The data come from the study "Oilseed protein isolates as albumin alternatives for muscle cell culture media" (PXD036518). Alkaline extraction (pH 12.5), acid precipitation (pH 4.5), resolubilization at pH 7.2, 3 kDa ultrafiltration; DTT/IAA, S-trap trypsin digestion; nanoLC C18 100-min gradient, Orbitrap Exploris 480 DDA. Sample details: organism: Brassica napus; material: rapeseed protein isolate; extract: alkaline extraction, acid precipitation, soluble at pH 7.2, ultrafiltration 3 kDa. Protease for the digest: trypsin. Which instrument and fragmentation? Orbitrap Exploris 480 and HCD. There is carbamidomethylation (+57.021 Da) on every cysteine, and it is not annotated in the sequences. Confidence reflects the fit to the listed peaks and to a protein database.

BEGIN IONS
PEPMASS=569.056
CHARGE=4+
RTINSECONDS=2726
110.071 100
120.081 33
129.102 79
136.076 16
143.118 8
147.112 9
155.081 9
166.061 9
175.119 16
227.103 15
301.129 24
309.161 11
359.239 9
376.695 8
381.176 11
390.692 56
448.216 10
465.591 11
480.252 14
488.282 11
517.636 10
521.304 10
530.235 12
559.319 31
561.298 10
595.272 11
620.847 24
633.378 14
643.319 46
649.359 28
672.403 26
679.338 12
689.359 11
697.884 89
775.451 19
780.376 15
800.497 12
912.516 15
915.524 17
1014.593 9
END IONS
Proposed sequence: YHASAIHVPGPEVDKLAELAR (prob. 0.99)
Chemical formula: C102H161N29O30
Theoretical neutral mass: 2272.1964 Da
Matched intensity: 68%
Backbone bonds with an ion: 15 of 20
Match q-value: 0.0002
Neutral mass: 2272.195 Da
Order not shown by the fragments: Y1-H2, A3-A5, P11-E12, L19-A20
Assignments:
- 110.071: immonium H
- 136.076: immonium Y
- 155.081: int(PG)
- 175.119: y1
- 227.103: int(PE)
- 301.129: b2
- 359.239: y3
- 381.176: int(PGPE)
- 390.692: b7 2+
- 465.591: y13 3+
- 488.282: y4
- 530.235: b5
- 559.319: y5
- 595.272: int(PGPEVD)
- 620.847: y11 2+
- 643.319: b6
- 649.359: y12 2+
- 672.403: y6
- 697.884: y13 2+
- 780.376: b7
- 800.497: y7
- 915.524: y8
- 1014.593: y9